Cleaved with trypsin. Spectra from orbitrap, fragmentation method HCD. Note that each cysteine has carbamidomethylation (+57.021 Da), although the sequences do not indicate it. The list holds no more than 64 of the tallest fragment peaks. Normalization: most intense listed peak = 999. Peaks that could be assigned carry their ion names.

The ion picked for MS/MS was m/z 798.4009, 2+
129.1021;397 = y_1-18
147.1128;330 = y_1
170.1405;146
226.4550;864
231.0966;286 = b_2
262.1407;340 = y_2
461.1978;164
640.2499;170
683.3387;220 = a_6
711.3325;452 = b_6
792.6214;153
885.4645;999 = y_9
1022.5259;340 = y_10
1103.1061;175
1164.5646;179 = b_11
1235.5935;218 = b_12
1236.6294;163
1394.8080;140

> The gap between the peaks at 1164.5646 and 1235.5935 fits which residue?
That is a gap of 71.0289, so it matches alanine (A) (residue mass 71.0371).

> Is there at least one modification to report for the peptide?
No modification to report.

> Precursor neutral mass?
Subtract 1.00728 from the m/z and multiply the result by 2: 1594.787 Da.

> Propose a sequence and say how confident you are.
TEETLHPVGEAAVDK
Confidence: 99%
Next best: none close

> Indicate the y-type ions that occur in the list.
y1, y2, y9 and y10.

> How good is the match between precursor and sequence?
+2.1 ppm, based on a calculated m/z of 798.3992.